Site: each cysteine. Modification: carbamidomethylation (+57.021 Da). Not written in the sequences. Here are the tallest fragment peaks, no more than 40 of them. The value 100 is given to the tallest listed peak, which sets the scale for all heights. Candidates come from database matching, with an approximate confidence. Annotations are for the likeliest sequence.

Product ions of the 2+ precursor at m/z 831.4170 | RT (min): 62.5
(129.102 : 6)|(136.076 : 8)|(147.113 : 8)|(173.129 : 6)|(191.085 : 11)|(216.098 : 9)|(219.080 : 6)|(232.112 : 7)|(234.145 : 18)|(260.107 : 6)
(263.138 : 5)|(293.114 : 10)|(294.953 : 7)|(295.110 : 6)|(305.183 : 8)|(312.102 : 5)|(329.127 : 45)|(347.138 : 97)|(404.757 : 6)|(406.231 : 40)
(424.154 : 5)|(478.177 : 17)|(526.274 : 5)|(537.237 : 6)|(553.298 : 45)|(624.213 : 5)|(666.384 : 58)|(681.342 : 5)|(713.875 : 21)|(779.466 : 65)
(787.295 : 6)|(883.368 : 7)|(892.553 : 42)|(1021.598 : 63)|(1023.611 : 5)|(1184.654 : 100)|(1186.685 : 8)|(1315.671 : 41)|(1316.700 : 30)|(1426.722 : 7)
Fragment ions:
| m/z | ion |
|---|---|
| 147.11 | y1 |
| 234.15 | y2 |
| 305.18 | y3 |
| 406.23 | y4 |
| 553.30 | y5 |
| 666.38 | y6 |
| 779.47 | y7 |
| 892.55 | y8 |
| 1021.60 | y9 |
| 1184.65 | y10 |
| 219.08 | b2 |
| 347.14 | b3 |
| 478.18 | b4 |
| 883.37 | b7 |
| 129.10 | y1-H2O |
| 1426.72 | y12-NH3 |
| 713.88 | y12-NH3(2+) |
| 329.13 | b3-H2O |
| 624.21 | b5-NH3 |
| 191.09 | a2 |
| 216.10 | internal-SQ |
| 232.11 | internal-QM-CO |
| 260.11 | internal-QM |
| 293.11 | internal-YE |
| 295.11 | internal-MY |
| 424.15 | internal-MYE |
| 537.24 | internal-MYEI |
| 136.08 | Y immonium |
Candidate sequences:
1. MSQMYEIILFTASK - 0.99
Modified residues: none; Calculated mass: 1660.8205 Da; Bond coverage: 12 of 13; Protein: CTD small phosphatase-like protein 2 (CTDSPL2, Q05D32); Protein positions: 339-352; Taxon: Homo sapiens; Precursor neutral mass: 1660.819 Da

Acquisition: Organism of origin: Homo sapiens. Digest: trypsin. For these spectra the fragmentation method was HCD.